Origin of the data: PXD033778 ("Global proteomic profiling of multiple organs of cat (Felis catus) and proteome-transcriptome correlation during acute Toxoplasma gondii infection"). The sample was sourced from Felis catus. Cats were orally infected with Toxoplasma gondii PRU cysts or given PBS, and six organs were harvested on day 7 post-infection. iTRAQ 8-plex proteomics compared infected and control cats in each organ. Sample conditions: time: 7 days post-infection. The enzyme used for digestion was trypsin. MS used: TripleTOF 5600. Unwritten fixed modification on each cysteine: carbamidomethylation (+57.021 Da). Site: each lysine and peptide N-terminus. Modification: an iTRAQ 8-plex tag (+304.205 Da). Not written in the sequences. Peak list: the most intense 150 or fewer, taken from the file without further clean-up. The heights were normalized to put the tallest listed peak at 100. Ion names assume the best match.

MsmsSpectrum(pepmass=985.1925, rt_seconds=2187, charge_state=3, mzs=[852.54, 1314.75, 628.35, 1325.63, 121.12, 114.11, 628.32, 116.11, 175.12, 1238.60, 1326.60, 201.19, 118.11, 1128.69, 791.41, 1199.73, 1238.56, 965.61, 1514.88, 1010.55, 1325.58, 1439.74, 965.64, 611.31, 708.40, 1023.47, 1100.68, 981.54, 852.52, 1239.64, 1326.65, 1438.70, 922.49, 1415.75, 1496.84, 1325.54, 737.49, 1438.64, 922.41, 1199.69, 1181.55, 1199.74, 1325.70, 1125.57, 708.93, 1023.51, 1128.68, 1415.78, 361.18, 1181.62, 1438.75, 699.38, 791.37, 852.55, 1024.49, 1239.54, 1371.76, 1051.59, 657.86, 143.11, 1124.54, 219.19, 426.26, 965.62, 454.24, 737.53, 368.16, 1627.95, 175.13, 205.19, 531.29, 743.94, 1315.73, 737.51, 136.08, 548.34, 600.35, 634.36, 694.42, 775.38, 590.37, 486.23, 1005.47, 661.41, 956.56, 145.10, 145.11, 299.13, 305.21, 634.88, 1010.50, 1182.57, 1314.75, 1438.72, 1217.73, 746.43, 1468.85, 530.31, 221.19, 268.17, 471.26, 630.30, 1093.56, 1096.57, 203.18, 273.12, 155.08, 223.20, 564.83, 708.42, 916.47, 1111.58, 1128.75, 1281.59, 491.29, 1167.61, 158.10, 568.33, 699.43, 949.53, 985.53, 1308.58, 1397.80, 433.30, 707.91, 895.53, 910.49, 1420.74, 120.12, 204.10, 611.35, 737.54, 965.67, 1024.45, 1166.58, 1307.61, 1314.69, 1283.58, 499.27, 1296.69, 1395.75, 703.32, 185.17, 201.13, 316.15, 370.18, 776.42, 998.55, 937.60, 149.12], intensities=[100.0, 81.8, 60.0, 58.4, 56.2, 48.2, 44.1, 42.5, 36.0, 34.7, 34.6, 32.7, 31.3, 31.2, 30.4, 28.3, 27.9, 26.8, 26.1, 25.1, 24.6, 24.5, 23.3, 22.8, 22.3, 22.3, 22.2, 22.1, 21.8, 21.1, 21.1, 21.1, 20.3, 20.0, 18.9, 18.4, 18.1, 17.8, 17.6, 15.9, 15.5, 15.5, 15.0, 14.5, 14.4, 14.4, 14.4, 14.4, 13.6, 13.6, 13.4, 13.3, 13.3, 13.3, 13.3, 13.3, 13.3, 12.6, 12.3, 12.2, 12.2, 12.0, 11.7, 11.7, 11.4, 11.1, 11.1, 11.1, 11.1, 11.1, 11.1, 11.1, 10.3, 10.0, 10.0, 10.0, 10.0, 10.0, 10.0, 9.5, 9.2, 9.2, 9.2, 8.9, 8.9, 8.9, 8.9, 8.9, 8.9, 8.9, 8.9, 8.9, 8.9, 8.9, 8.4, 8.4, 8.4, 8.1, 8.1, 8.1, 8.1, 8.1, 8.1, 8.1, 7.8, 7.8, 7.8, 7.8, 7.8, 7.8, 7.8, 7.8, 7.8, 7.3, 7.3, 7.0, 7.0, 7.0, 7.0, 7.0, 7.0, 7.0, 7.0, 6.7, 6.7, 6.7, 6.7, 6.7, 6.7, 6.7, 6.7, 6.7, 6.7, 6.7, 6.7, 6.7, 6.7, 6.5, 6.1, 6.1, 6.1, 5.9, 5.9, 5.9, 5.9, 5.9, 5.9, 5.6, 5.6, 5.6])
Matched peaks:
mz,ion
114.11,tag reporter
116.11,tag reporter
118.11,tag reporter
120.12,tag reporter
136.08,imm(Y)
175.12,y1
268.17,int PGI
273.12,y2-17
305.21,whole tag
361.18,y3
531.29,y5
611.31,y6-17
628.35,y6
707.91,b7^2
737.51,b1
791.41,y7
852.54,b2
949.53,b13-17^2
965.62,b3
1128.69,b4
1199.73,b5
1397.80,b7-17
1496.84,b8-17
Top candidate: KDLYANTVLSGGSTM[Oxidation]YPGIADR
Match confidence: fairly confident
Modified residues: oxidation on M15; Elemental formula: C115[13C]14H209N33[15N]2O41S; Monoisotopic mass: 2952.5476 Da; Intensity explained: 24%; Bond coverage: 11 of 21; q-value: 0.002